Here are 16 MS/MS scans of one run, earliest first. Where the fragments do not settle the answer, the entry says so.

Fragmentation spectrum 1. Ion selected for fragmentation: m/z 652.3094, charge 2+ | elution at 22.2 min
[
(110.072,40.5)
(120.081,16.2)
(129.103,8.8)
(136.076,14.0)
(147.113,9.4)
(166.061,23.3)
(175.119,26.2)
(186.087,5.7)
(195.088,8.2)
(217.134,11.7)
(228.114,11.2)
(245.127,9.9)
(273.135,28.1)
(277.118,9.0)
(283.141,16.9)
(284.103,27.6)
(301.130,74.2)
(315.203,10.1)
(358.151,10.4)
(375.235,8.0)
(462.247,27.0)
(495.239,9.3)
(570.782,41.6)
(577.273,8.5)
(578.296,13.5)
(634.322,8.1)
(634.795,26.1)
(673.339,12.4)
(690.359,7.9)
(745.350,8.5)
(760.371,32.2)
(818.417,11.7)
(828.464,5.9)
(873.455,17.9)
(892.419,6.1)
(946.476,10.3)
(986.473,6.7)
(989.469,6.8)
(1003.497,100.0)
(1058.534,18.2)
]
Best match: YHGQQIDTWR (high)
Modified residues: none; Calculated monoisotopic mass: 1302.6105 Da; Matched intensity: 56%; Measured neutral mass: 1302.604 Da
Labelled peaks:
- 110.072: immonium H
- 136.076: immonium Y
- 175.119: y(1)
- 186.087: internal-GQ
- 195.088: internal-HG
- 273.135: a(2)
- 301.130: b(2)
- 358.151: b(3)
- 462.247: y(3)
- 570.782: y(9)^2
- 577.273: y(4)
- 690.359: y(5)
- 818.417: y(6)
- 946.476: y(7)
- 986.473: y(8)-NH3
- 1003.497: y(8)

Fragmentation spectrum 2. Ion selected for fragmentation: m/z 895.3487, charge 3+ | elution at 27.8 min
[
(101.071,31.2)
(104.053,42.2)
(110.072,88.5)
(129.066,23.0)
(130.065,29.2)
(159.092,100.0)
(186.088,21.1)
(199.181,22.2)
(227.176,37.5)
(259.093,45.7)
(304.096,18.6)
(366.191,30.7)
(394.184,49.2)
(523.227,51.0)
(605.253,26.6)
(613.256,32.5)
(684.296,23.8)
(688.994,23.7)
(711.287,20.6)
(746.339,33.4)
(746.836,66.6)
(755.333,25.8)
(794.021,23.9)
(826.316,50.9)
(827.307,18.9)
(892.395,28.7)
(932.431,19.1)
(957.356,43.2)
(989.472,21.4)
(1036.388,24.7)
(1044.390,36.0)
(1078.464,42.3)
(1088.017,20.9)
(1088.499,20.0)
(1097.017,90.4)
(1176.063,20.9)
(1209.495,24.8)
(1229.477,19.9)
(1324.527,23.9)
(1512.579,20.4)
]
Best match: GAGAHEGMDMSQGMDMGEHAAHAGAEE (very high)
Modified residues: none; Calculated monoisotopic mass: 2683.0156 Da; Matched intensity: 61%; Measured neutral mass: 2683.024 Da
Labelled peaks:
- 101.071: a(2)
- 104.053: immonium M
- 110.072: immonium H
- 129.066: b(2)
- 186.088: b(3)
- 259.093: y(2)-H2O
- 304.096: internal-GMD
- 366.191: a(5)
- 394.184: b(5)
- 523.227: b(6)
- 605.253: y(12)^2
- 613.256: y(6)
- 684.296: y(7)
- 711.287: b(8)
- 755.333: y(8)
- 826.316: b(9)
- 892.395: y(9)
- 957.356: b(10)
- 1036.388: b(21)^2
- 1044.390: b(11)
- 1078.464: y(11)
- 1209.495: y(12)
- 1229.477: b(13)
- 1324.527: y(13)
- 1512.579: y(15)

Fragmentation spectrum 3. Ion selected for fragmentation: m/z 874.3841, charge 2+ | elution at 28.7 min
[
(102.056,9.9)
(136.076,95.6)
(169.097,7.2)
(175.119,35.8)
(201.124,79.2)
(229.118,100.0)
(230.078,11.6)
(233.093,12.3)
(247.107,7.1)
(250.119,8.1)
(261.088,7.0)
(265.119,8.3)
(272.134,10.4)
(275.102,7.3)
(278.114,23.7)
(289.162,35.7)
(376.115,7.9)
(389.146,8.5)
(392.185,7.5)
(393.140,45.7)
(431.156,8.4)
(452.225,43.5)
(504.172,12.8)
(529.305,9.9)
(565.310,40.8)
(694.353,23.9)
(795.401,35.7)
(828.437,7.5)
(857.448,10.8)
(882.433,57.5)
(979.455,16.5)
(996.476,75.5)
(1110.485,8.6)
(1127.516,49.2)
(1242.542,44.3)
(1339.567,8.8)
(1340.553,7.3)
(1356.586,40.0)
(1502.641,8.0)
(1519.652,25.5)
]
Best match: VEYNDMNSTELYNR (very high)
Modified residues: none; Calculated monoisotopic mass: 1746.7519 Da; Matched intensity: 88%; Measured neutral mass: 1746.754 Da
Labelled peaks:
- 102.056: immonium E
- 136.076: immonium Y
- 175.119: y(1)
- 201.124: a(2)
- 229.118: b(2)
- 230.078: internal-ND
- 250.119: internal-YN-CO
- 272.134: y(2)-NH3
- 278.114: internal-YN
- 289.162: y(2)
- 392.185: b(3)
- 393.140: internal-YND
- 452.225: y(3)
- 565.310: y(4)
- 694.353: y(5)
- 795.401: y(6)
- 882.433: y(7)
- 979.455: y(8)-NH3
- 996.476: y(8)
- 1110.485: y(9)-NH3
- 1127.516: y(9)
- 1242.542: y(10)
- 1339.567: y(11)-NH3
- 1356.586: y(11)
- 1519.652: y(12)

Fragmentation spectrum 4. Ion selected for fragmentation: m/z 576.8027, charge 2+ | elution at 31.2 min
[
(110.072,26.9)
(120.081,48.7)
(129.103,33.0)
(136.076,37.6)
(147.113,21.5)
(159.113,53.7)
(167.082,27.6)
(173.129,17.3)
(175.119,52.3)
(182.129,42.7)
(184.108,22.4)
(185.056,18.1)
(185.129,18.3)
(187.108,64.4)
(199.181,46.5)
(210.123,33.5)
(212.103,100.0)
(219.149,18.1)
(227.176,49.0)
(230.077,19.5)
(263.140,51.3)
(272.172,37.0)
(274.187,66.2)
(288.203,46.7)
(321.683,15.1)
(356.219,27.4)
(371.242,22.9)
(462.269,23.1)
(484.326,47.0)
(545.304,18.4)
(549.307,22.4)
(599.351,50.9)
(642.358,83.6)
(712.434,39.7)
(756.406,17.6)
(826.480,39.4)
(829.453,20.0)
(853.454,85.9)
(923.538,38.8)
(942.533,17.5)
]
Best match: DNPNLDIVPR (very high)
Modified residues: none; Calculated monoisotopic mass: 1151.5935 Da; Matched intensity: 24%; Measured neutral mass: 1151.591 Da
Labelled peaks:
- 175.119: y(1)
- 230.077: b(2)
- 272.172: y(2)
- 371.242: y(3)
- 462.269: y(8)^2
- 484.326: y(4)
- 599.351: y(5)
- 712.434: y(6)
- 826.480: y(7)
- 923.538: y(8)

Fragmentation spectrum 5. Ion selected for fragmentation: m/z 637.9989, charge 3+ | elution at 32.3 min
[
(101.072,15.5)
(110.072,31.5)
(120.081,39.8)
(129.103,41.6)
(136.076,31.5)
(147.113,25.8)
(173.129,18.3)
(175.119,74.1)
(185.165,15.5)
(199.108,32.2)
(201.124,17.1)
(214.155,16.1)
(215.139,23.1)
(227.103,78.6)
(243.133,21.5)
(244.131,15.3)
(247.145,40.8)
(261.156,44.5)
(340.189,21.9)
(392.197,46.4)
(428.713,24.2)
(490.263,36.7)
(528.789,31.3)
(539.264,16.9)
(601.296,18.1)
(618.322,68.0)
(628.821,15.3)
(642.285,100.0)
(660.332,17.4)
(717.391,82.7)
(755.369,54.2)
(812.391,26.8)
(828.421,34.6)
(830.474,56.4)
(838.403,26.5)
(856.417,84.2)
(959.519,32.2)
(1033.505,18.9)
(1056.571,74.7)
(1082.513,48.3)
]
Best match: RPGESDITPEIVQTVDR (very high)
Modified residues: none; Calculated monoisotopic mass: 1910.9698 Da; Matched intensity: 71%; Measured neutral mass: 1910.975 Da
Labelled peaks:
- 101.072: immonium Q
- 173.129: internal-TV-CO
- 175.119: y(1)
- 199.108: internal-TP
- 201.124: internal-TV
- 215.139: internal-IT
- 227.103: internal-PE
- 243.133: internal-EI
- 340.189: internal-PEI
- 428.713: b(8)^2
- 490.263: y(4)
- 528.789: y(9)^2
- 601.296: y(5)-NH3
- 618.322: y(5)
- 642.285: b(6)
- 717.391: y(6)
- 755.369: b(7)
- 828.421: a(8)
- 830.474: y(7)
- 838.403: b(8)-H2O
- 856.417: b(8)
- 959.519: y(8)
- 1056.571: y(9)
- 1082.513: b(10)

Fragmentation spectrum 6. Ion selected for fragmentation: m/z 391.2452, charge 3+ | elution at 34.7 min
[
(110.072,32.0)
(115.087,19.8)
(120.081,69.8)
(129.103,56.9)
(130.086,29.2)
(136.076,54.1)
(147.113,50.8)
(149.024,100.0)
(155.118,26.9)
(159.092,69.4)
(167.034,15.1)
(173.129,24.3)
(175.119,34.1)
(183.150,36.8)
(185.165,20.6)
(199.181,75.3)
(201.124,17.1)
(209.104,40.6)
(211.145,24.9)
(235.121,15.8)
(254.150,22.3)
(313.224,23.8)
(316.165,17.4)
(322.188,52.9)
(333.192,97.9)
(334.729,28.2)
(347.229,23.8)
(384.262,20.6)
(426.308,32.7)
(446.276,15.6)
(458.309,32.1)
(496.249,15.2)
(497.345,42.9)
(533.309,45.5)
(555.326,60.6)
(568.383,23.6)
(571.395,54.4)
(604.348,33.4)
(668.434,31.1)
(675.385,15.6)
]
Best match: KLAIAAASIWK (very high)
Modified residues: none; Calculated monoisotopic mass: 1170.7125 Da; Matched intensity: 37%; Measured neutral mass: 1170.714 Da
Labelled peaks:
- 129.103: y(1)-H2O
- 130.086: y(1)-NH3
- 147.113: y(1)
- 159.092: immonium W
- 313.224: b(3)
- 316.165: y(2)-NH3
- 333.192: y(2)
- 426.308: b(4)
- 446.276: y(3)
- 497.345: b(5)
- 533.309: y(4)
- 568.383: b(6)
- 604.348: y(5)
- 675.385: y(6)

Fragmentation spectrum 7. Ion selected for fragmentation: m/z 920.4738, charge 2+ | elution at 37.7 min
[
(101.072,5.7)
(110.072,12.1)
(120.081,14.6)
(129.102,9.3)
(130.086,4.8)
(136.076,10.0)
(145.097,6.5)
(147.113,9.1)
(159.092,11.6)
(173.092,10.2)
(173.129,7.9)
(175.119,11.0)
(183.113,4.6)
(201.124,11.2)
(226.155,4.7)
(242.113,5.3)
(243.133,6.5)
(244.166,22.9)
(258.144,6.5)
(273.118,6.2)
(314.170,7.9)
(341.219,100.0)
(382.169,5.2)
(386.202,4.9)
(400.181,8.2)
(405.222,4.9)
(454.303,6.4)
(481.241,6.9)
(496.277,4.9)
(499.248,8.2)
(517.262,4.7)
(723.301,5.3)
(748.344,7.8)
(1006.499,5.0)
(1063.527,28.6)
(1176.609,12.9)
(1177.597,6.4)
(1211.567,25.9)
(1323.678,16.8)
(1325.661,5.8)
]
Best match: TASTGVFLGC[Propionamide]SGYALPPK (very high)
Modified residues: propionamide on C10; Calculated monoisotopic mass: 1838.9237 Da; Matched intensity: 64%; Measured neutral mass: 1838.933 Da
Labelled peaks:
- 120.081: immonium F
- 129.102: y(1)-H2O
- 130.086: y(1)-NH3
- 136.076: immonium Y
- 145.097: a(2)
- 147.113: y(1)
- 173.092: b(2)
- 226.155: y(2)-H2O
- 242.113: b(3)-H2O
- 244.166: y(2)
- 258.144: internal-TGV
- 341.219: y(3)
- 400.181: b(5)-H2O
- 454.303: y(4)
- 499.248: b(6)-H2O
- 517.262: b(6)
- 1006.499: y(9)
- 1063.527: y(10)
- 1176.609: y(11)
- 1323.678: y(12)

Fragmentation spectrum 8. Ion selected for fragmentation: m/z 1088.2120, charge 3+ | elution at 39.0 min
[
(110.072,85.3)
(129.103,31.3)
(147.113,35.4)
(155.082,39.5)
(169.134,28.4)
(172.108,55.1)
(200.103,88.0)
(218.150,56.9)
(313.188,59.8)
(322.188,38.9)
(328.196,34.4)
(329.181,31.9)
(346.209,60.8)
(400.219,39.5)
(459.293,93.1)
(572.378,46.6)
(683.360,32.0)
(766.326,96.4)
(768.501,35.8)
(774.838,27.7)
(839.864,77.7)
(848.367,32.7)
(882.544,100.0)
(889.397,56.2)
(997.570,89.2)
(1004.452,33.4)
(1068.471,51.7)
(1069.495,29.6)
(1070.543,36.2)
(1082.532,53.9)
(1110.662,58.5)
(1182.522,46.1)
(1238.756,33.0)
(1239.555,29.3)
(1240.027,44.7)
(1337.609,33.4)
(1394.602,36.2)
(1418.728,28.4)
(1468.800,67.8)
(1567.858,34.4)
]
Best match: QAIDNGDSEHGTSVHFVTEQLDGGPVILQAK (high)
Modified residues: none; Calculated monoisotopic mass: 3261.5902 Da; Matched intensity: 81%; Measured neutral mass: 3261.614 Da
Labelled peaks:
- 110.072: immonium H
- 129.103: y(1)-H2O
- 147.113: y(1)
- 155.082: internal-GP
- 172.108: a(2)
- 200.103: b(2)
- 218.150: y(2)
- 313.188: b(3)
- 328.196: y(3)-H2O
- 329.181: y(3)-NH3
- 346.209: y(3)
- 459.293: y(4)
- 572.378: y(5)
- 766.326: b(15)-NH3^2
- 768.501: y(7)
- 774.838: b(15)^2
- 839.864: b(16)-NH3^2
- 848.367: b(16)^2
- 882.544: y(9)
- 889.397: b(17)-NH3^2
- 997.570: y(10)
- 1068.471: b(20)-NH3^2
- 1082.532: p-NH3^3
- 1110.662: y(11)
- 1182.522: b(22)-NH3^2
- 1239.555: b(24)-NH3^2
- 1337.609: b(26)-NH3^2
- 1468.800: y(14)
- 1567.858: y(15)

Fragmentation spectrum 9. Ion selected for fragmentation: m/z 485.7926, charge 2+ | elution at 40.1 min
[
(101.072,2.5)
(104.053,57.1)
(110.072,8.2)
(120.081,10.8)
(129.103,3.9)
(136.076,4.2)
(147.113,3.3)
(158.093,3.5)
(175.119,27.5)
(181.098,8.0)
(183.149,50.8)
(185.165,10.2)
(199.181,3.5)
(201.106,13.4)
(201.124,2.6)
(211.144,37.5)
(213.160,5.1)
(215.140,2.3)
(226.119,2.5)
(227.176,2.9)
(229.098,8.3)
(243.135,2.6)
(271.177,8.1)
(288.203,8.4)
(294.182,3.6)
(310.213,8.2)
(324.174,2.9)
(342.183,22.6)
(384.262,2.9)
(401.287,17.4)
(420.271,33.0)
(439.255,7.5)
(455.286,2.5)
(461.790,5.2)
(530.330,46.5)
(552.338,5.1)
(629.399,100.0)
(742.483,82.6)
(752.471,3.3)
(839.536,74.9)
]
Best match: MPLVEIIR (very high)
Modified residues: none; Calculated monoisotopic mass: 969.5681 Da; Matched intensity: 92%; Measured neutral mass: 969.571 Da
Labelled peaks:
- 104.053: immonium M
- 158.093: y(1)-NH3
- 175.119: y(1)
- 183.149: internal-PL-CO
- 185.165: internal-LV-CO
- 199.181: internal-II-CO
- 201.106: a(2)
- 211.144: internal-PL
- 213.160: internal-LV
- 215.140: internal-EI-CO
- 227.176: internal-II
- 229.098: b(2)
- 243.135: internal-EI
- 271.177: y(2)-NH3
- 288.203: y(2)
- 310.213: internal-PLV
- 324.174: b(3)-H2O
- 342.183: b(3)
- 384.262: y(3)-NH3
- 401.287: y(3)
- 420.271: y(7)^2
- 439.255: internal-PLVE
- 455.286: internal-LVEI
- 530.330: y(4)
- 552.338: internal-PLVEI
- 629.399: y(5)
- 742.483: y(6)
- 839.536: y(7)

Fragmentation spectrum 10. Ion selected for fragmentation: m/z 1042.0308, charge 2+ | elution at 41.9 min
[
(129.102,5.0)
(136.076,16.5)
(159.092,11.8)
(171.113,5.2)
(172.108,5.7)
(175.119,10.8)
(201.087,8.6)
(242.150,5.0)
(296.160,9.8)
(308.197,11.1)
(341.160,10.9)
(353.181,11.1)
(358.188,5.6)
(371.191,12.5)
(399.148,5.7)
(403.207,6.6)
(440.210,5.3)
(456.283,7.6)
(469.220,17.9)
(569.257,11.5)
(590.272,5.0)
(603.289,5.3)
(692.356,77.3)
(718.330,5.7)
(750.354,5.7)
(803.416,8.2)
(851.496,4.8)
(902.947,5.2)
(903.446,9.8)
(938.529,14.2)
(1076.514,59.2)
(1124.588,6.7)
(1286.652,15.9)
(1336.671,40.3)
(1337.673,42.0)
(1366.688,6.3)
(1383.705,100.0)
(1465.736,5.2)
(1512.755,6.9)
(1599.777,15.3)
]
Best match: EALGLSEPPIPTQFAENNR (low); else EALGLSEPPLPTQFAENNR (low)
Measured neutral mass: 2082.047 Da
Labelled peaks (first sequence):
- 171.113: internal-LG
- 175.119: y(1)
- 201.087: b(2)
- 242.150: internal-ALG
- 296.160: b(3)-H2O
- 308.197: internal-PPI
- 353.181: b(4)-H2O
- 371.191: b(4)
- 403.207: y(3)
- 603.289: y(5)
- 692.356: y(12)^2
- 750.354: y(6)
- 1076.514: y(9)
- 1286.652: y(11)
- 1366.688: y(12)-NH3
- 1383.705: y(12)
- 1512.755: y(13)
- 1599.777: y(14)

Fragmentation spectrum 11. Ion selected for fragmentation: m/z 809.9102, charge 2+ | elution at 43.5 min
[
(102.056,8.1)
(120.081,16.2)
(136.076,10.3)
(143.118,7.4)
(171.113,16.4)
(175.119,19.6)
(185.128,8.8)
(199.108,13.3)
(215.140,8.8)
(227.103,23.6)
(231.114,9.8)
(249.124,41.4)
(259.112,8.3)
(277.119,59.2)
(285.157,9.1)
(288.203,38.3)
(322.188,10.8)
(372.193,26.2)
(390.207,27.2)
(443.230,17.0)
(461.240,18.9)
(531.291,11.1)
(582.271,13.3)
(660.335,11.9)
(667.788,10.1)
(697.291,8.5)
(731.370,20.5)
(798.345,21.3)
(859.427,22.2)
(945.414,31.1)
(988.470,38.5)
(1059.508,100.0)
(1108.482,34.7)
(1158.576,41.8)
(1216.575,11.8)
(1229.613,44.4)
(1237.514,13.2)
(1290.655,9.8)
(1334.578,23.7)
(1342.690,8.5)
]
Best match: EFIAVAEQAEQDLR (very high)
Modified residues: none; Calculated monoisotopic mass: 1617.7999 Da; Matched intensity: 66%; Measured neutral mass: 1617.806 Da
Labelled peaks:
- 102.056: a(1)
- 120.081: immonium F
- 175.119: y(1)
- 185.128: internal-IA
- 249.124: a(2)
- 277.119: b(2)
- 288.203: y(2)
- 372.193: b(3)-H2O
- 390.207: b(3)
- 443.230: b(4)-H2O
- 461.240: b(4)
- 531.291: y(4)
- 660.335: y(5)
- 731.370: y(6)
- 859.427: y(7)
- 988.470: y(8)
- 1059.508: y(9)
- 1158.576: y(10)
- 1229.613: y(11)
- 1342.690: y(12)
Another precursor seems to contribute: IGNPEYFTDMEFR, charge 2, m/z 809.87; its peaks: b(2) 171.113, b(3) 285.157, y(2) 322.188, y(4) 582.271, y(6) 798.345, y(7) 945.414, y(8) 1108.482, y(9) 1237.514, y(10) 1334.578

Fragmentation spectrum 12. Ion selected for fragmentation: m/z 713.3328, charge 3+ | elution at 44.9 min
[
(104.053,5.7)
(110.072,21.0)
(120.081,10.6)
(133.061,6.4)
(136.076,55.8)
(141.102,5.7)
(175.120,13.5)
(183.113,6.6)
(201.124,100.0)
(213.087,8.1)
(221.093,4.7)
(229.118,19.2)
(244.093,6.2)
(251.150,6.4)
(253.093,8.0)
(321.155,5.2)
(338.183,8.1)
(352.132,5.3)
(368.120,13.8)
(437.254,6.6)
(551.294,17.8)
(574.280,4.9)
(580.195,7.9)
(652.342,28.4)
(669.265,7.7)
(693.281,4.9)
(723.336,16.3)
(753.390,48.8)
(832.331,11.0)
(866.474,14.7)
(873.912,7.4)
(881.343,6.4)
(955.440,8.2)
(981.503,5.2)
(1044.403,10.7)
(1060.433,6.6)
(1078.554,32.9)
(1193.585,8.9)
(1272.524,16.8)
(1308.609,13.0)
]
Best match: DLYGMLHDDPDITTNVYR (very high)
Modified residues: none; Calculated monoisotopic mass: 2136.9786 Da; Matched intensity: 85%; Measured neutral mass: 2136.977 Da
Labelled peaks:
- 104.053: immonium M
- 110.072: immonium H
- 136.076: immonium Y
- 175.120: y(1)
- 201.124: a(2)
- 213.087: internal-DP
- 221.093: internal-YG
- 229.118: b(2)
- 251.150: internal-LH
- 253.093: internal-HD
- 321.155: y(2)-NH3
- 338.183: y(2)
- 352.132: internal-YGM
- 368.120: internal-HDD
- 437.254: y(3)
- 551.294: y(4)
- 652.342: y(5)
- 723.336: y(12)^2
- 753.390: y(6)
- 866.474: y(7)
- 873.912: y(15)^2
- 955.440: y(16)^2
- 981.503: y(8)
- 1060.433: b(9)
- 1078.554: y(9)
- 1193.585: y(10)
- 1272.524: b(11)
- 1308.609: y(11)

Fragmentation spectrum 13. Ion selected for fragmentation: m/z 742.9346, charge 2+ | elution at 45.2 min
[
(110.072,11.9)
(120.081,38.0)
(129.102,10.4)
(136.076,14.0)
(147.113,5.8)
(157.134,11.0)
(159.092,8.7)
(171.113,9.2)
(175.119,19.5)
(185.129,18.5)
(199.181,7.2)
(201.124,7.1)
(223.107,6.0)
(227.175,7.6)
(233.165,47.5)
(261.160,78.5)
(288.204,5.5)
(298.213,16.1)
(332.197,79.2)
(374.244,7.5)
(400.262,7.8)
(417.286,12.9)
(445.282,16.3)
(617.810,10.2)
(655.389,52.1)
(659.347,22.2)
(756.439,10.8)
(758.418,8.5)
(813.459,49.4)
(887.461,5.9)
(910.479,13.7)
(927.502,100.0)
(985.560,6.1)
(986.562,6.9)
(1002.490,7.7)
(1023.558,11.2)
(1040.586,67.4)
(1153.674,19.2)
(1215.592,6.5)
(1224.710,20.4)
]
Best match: FLALLNGTPNGVIR (very high)
Modified residues: none; Calculated monoisotopic mass: 1483.8511 Da; Matched intensity: 81%; Measured neutral mass: 1483.855 Da
Labelled peaks:
- 120.081: immonium F
- 157.134: internal-LA-CO
- 175.119: y(1)
- 185.129: internal-LA
- 199.181: internal-LL-CO
- 227.175: internal-LL
- 233.165: a(2)
- 261.160: b(2)
- 288.204: y(2)
- 298.213: internal-LAL
- 332.197: b(3)
- 417.286: a(4)
- 445.282: b(4)
- 655.389: y(6)
- 756.439: y(7)
- 813.459: y(8)
- 910.479: y(9)-NH3
- 927.502: y(9)
- 1023.558: b(10)-H2O
- 1040.586: y(10)
- 1153.674: y(11)
- 1224.710: y(12)

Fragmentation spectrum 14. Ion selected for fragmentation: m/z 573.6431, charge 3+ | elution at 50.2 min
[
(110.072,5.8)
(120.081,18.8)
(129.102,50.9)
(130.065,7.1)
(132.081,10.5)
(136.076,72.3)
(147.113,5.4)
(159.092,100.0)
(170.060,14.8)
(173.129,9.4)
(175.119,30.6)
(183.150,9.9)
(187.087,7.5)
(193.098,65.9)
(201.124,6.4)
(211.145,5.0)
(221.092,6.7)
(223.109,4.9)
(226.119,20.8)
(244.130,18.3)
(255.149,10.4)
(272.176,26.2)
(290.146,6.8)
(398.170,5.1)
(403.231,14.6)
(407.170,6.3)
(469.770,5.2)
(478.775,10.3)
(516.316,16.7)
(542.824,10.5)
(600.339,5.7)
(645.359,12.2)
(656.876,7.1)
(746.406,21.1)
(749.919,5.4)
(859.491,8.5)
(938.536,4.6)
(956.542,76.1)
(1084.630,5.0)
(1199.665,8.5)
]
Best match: GYWIDKPLTEILDR (very high)
Modified residues: none; Calculated monoisotopic mass: 1717.9039 Da; Matched intensity: 72%; Measured neutral mass: 1717.907 Da
Labelled peaks:
- 136.076: immonium Y
- 159.092: immonium W
- 175.119: y(1)
- 183.150: internal-PL-CO
- 193.098: a(2)
- 211.145: internal-PL
- 221.092: b(2)
- 244.130: internal-DK
- 290.146: y(2)
- 403.231: y(3)
- 407.170: b(3)
- 469.770: y(8)-H2O^2
- 478.775: y(8)^2
- 516.316: y(4)
- 542.824: y(9)^2
- 600.339: y(10)^2
- 645.359: y(5)
- 656.876: y(11)^2
- 746.406: y(6)
- 749.919: y(12)^2
- 859.491: y(7)
- 938.536: y(8)-H2O
- 956.542: y(8)
- 1084.630: y(9)
- 1199.665: y(10)

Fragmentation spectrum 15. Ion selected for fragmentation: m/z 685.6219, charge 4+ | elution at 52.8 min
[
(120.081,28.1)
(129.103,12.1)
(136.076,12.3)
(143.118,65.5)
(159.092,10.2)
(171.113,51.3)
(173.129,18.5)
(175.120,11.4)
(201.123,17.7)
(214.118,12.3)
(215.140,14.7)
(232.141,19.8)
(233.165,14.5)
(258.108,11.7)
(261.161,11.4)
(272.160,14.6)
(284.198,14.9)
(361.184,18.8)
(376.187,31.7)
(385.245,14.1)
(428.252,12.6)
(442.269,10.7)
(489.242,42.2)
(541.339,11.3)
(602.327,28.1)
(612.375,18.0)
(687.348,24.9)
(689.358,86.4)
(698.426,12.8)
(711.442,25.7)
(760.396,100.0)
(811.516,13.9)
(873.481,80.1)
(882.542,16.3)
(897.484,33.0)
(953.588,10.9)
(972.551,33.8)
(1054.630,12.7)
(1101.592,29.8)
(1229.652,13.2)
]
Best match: AVITGLGVVSSIGNNQQEVLASLQEGR (very high)
Modified residues: none; Calculated monoisotopic mass: 2738.4563 Da; Matched intensity: 73%; Measured neutral mass: 2738.458 Da
Labelled peaks:
- 143.118: a(2)
- 171.113: b(2)
- 173.129: internal-SI-CO
- 175.120: y(1)
- 201.123: internal-SI
- 215.140: internal-IT
- 232.141: y(2)
- 258.108: internal-QE
- 272.160: internal-ITG
- 284.198: b(3)
- 361.184: y(3)
- 385.245: b(4)
- 442.269: b(5)
- 489.242: y(4)
- 602.327: y(5)
- 612.375: b(7)
- 689.358: y(6)
- 711.442: b(8)
- 760.396: y(7)
- 873.481: y(8)
- 972.551: y(9)
- 1101.592: y(10)
- 1229.652: y(11)

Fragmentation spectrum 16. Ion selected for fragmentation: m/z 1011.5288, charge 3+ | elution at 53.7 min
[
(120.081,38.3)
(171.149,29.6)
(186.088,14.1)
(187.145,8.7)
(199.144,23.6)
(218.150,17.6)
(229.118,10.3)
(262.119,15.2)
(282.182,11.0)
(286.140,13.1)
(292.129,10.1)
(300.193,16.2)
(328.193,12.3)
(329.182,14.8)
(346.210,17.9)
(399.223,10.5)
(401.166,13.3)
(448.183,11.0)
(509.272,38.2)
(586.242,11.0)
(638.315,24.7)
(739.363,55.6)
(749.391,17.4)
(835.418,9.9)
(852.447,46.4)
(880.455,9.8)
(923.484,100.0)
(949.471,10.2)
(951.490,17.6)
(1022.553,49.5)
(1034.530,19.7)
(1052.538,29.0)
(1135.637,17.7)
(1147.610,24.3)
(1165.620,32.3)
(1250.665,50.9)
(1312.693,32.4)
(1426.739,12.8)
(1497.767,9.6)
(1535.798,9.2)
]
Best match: VVTIQDHSATLFNADGIDLVALTEYQAK (very high)
Modified residues: none; Calculated monoisotopic mass: 3031.5502 Da; Matched intensity: 97%; Measured neutral mass: 3031.565 Da
Labelled peaks:
- 120.081: immonium F
- 171.149: a(2)
- 186.088: internal-NA
- 199.144: b(2)
- 218.150: y(2)
- 229.118: internal-ID
- 262.119: internal-FN
- 282.182: b(3)-H2O
- 286.140: internal-DGI
- 292.129: internal-YQ
- 300.193: b(3)
- 329.182: y(3)-NH3
- 346.210: y(3)
- 399.223: internal-GIDL
- 401.166: internal-DGID
- 448.183: internal-FNAD
- 509.272: y(4)
- 638.315: y(5)
- 739.363: y(6)
- 749.391: b(14)^2
- 835.418: b(16)^2
- 852.447: y(7)
- 880.455: b(8)
- 923.484: y(8)
- 949.471: b(18)^2
- 951.490: b(9)
- 1022.553: y(9)
- 1034.530: b(10)-H2O
- 1052.538: b(10)
- 1135.637: y(10)
- 1147.610: b(22)^2
- 1165.620: b(11)
- 1250.665: y(11)
- 1312.693: b(12)
- 1426.739: b(13)
- 1497.767: b(14)
- 1535.798: y(14)

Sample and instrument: Cleaved with trypsin. Mass spectrometer used: Q Exactive.